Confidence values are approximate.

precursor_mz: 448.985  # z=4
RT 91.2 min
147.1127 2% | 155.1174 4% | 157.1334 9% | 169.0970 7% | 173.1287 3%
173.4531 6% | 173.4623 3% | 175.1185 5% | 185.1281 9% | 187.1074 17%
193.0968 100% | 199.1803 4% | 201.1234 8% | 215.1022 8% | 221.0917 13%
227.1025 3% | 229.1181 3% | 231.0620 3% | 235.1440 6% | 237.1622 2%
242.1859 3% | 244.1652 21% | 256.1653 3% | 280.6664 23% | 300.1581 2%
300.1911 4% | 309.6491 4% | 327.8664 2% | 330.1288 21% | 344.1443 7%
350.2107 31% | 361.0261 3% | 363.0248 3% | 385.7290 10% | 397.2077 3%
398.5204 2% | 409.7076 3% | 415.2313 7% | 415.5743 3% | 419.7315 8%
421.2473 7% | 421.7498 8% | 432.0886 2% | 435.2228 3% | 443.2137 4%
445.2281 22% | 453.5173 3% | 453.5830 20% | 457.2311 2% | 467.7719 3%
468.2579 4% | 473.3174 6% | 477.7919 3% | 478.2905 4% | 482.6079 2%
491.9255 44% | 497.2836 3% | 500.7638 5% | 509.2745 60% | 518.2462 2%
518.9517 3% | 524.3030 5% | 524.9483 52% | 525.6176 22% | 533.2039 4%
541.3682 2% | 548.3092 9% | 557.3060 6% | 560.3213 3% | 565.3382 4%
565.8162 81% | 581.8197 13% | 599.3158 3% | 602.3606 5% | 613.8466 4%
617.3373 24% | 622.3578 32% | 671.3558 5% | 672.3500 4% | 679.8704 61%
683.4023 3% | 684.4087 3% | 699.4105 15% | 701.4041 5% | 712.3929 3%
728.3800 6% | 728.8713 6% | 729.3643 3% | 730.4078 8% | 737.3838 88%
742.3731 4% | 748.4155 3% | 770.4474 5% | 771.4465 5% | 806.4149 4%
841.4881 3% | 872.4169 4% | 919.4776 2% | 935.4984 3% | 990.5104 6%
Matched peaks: y1+ 175.12; int. VD-CO 187.11; a2+ 193.10; int. DI-CO 201.12; int. VD 215.10; b2+ 221.09; int. DI 229.12; int. DD 231.06; int. IK 242.19; y4++ 280.67; int. VDD 330.13; int. DDI 344.14; y6++ 409.71; int. VDDI 443.21; y7++ 445.23; y11+++ 453.58; int. DDII 457.23; y12+++ 491.93; y8-NH3++ 500.76; y8++ 509.27; y13+++ 524.95; y9-NH3++ 557.31; y4+ 560.32; y9++ 565.82; y10-NH3++ 613.85; y10++ 622.36; y5-H2O+ 671.36; y11++ 679.87; y12-H2O++ 728.38; y12-NH3++ 728.87; y12++ 737.38; y7-NH3+ 872.42
Proposed sequence: GYVDDIIKAEETRQR
Estimated confidence: confident
Molecular formula: C76H125N23O27
Bond coverage: 10 of 14
Order taken from the database: G1-Y2, T12-Q14

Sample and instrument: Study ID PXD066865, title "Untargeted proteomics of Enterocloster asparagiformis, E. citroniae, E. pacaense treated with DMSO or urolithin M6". Experimental condition: material: cell lysate; treatment: vehicle (DMSO); time: 4 h. The digesting enzyme was trypsin. Spectrometer: Orbitrap Fusion.